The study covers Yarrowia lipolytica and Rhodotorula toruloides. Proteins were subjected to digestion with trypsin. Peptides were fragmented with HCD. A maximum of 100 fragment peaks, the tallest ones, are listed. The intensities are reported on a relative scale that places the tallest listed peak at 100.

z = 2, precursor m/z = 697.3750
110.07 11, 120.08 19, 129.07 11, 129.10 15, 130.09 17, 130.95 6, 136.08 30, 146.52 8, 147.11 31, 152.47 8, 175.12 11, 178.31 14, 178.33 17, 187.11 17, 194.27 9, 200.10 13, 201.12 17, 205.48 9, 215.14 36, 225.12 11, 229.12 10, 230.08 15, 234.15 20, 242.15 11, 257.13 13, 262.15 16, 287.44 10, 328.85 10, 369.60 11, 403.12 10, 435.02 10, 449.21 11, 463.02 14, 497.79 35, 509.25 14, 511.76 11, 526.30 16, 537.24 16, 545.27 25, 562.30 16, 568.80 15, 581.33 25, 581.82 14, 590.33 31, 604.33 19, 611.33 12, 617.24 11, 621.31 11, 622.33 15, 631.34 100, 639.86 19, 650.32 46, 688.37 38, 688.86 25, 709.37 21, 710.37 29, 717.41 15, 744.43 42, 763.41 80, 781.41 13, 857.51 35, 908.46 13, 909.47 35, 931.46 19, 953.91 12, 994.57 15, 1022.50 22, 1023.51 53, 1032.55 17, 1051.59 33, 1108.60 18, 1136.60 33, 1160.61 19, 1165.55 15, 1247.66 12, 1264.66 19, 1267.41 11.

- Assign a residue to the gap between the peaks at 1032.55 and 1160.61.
  The spacing comes out at 128.06. That corresponds to glutamine (Q), residue mass 128.06.

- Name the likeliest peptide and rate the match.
  DVQGHLLPATQSK, probability 0.99

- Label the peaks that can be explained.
  110.07 is Imm-H; 129.10 is y1-H2O; 130.09 is y1-NH3; 147.11 is y1; 187.11 is a2; 234.15 is y2; 497.79 is y9++; 509.25 is a5; 526.30 is y10++; 537.24 is b5; 581.33 is y11-H2O++; 581.82 is y11-NH3++; 590.33 is y11++; 622.33 is a6; 631.34 is y6; 639.86 is y12++; 650.32 is b6; 688.37 is p-H2O++; 688.86 is p-NH3++; 744.43 is y7; 763.41 is b7; 857.51 is y8; 994.57 is y9; 1032.55 is b10; 1051.59 is y10; 1160.61 is b11; 1247.66 is b12

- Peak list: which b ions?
  b5, b6, b7, b10, b11 and b12.

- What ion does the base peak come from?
  m/z 631.34 is assigned as y6, that is, the last 6 residues (PATQSK), charge 1+.

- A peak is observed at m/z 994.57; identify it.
  That peak, m/z 994.57, is y9: the last 9 residues (HLLPATQSK), charge 1+.

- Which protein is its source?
  Voltage-dependent ion-selective channel (Rt10032_c13g4990, A0A511KKS7, Rhodotorula toruloides), residues 113 to 125 (not unique: other genes encoding it, 2).